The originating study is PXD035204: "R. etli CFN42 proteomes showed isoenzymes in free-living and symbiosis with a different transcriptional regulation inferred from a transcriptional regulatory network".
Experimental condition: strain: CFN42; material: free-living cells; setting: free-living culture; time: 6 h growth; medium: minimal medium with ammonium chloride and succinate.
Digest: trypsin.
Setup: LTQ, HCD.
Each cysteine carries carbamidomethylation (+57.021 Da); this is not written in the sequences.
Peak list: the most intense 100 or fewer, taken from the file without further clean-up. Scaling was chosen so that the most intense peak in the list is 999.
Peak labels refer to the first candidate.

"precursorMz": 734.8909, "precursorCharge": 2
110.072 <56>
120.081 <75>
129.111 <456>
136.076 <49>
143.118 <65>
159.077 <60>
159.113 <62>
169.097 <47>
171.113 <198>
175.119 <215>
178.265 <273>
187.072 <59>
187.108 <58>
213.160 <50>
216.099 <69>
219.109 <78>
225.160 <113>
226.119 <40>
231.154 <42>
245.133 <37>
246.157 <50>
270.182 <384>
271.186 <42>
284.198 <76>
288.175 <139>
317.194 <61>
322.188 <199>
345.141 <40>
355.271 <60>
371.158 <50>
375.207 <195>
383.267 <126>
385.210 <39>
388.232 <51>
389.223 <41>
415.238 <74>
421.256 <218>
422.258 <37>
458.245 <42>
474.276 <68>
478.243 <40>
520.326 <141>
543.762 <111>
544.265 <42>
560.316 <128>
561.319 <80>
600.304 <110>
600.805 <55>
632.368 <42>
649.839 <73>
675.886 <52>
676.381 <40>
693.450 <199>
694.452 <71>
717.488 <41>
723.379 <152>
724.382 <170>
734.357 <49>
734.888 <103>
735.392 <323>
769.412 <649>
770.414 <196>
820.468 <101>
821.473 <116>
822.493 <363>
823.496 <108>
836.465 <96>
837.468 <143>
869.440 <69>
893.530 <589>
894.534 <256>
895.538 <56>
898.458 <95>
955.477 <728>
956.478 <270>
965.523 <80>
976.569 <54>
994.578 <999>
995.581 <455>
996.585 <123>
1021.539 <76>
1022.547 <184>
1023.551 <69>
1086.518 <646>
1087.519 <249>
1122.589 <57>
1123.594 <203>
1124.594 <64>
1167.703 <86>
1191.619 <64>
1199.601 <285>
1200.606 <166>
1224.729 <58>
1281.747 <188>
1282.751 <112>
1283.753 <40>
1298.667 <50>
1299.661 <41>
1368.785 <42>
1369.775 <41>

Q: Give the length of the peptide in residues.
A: Number of residues: 14.

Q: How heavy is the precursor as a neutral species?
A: Take the m/z, subtract 1.00728, multiply what remains by 2, and you get 1467.767 Da.

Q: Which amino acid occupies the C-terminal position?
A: Arginine, symbol R.

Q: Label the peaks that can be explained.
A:
| m/z | ion |
|---|---|
| 110.072 | imm H |
| 120.081 | imm F |
| 143.118 | a2 |
| 171.113 | b2 |
| 175.119 | y1 |
| 246.157 | y2 |
| 270.182 | b3 |
| 271.186 | b3 isotope |
| 284.198 | AVL internal |
| 317.194 | y3 |
| 355.271 | a4 |
| 383.267 | b4 |
| 385.210 | y7^2+ |
| 388.232 | y4 |
| 415.238 | AVLM internal |
| 478.243 | y9^2+ |
| 543.762 | y10^2+ |
| 544.265 | y10^2+ isotope |
| 600.304 | y11^2+ |
| 600.805 | y11^2+ isotope |
| 649.839 | y12^2+ |
| 734.888 | precursor^2+ |
| 769.412 | y7 |
| 770.414 | y7 isotope |
| 898.458 | y8 |
| 955.477 | y9 |
| 956.478 | y9 isotope |
| 1086.518 | y10 |
| 1087.519 | y10 isotope |
| 1199.601 | y11 |
| 1200.606 | y11 isotope |
| 1298.667 | y12 |
| 1299.661 | y12 isotope |

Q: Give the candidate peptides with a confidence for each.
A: VAVLMGEPFHAAAR (confidence 99%)

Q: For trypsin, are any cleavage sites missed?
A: None were missed.